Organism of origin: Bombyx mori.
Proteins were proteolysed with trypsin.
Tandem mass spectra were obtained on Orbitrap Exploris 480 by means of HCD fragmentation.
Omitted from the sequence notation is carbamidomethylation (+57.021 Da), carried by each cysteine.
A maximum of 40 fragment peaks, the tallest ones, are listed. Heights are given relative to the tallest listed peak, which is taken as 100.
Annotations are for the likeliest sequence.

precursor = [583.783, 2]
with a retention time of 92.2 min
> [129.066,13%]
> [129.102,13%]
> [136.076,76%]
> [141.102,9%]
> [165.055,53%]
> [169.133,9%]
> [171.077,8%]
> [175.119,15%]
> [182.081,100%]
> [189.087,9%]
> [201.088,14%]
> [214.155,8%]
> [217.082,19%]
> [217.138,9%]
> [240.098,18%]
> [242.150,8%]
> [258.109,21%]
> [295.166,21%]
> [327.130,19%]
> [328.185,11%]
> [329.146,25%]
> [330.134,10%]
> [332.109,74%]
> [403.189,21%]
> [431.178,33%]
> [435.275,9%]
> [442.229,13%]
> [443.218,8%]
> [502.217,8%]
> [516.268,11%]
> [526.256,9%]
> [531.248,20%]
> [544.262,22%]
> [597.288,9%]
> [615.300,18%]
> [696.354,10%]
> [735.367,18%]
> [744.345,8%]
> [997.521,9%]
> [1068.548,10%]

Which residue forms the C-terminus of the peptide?
Residue: tyrosine (Y).

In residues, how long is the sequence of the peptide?
Residues: 10.

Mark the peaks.
mz,ion
182.081,y1 +Y
295.166,y2 +L
217.082,b2 +TD
332.109,b3 +D
431.178,b4 +V
544.262,b5 +L
615.300,b6 +A
744.345,b7 +E
526.256,b5-H2O
597.288,b6-H2O
189.087,a2
516.268,a5
201.088,int AE
214.155,int QL-CO
240.098,int EQ-H2O
242.150,int QL
258.109,int EQ
328.185,int DVL
329.146,int AEQ
442.229,int LAEQ
443.218,int DDVL
136.076,Imm-Y

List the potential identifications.
TDDVLAEQLY
Probability: 0.99

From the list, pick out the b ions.
b2, b3, b4, b5, b6 and b7.

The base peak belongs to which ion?
The identity of the m/z 182.081 peak is y1: the last residue (Y), charge 1+.